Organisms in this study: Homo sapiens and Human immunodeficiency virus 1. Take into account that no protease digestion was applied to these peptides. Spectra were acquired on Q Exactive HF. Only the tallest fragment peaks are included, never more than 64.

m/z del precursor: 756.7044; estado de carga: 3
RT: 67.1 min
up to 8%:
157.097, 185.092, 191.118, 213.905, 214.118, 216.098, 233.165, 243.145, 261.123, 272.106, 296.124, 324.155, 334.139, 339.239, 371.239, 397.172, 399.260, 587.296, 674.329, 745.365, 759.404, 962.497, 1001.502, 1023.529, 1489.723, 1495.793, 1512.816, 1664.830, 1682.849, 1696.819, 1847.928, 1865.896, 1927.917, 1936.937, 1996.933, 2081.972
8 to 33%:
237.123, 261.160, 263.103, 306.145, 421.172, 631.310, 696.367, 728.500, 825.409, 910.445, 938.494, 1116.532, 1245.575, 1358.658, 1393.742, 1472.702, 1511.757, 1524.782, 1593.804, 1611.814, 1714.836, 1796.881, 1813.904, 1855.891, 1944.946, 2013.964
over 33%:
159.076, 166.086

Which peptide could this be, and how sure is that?
SAFDPLKNQDEINKNVMSAF - almost certain, 99%

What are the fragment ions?
159.08 -> b2, 166.09 -> y1, 214.12 -> int. NV, 237.12 -> y2, 243.15 -> int. KN, 263.10 -> int. FD, 306.15 -> b3, 324.16 -> y3, 334.14 -> int. AFD, 339.24 -> int. PLK, 421.17 -> b4, 631.31 -> b6, 696.37 -> int. PLKNQD, 759.40 -> b7, 910.45 -> y8, 1001.50 -> b9, 1023.53 -> y9, 1116.53 -> b10, 1245.58 -> b11, 1358.66 -> b12, 1472.70 -> b13, 1696.82 -> b15-H2O, 1714.84 -> b15, 1796.88 -> b16-NH3, 1813.90 -> b16, 1847.93 -> y16, 1927.92 -> b17-NH3, 1944.95 -> b17, 2013.96 -> b18-H2O

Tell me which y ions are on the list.
y1, y2, y3, y8, y9 and y16.

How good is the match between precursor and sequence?
Calculation gives m/z 756.7037, hence an error of +0.9 ppm.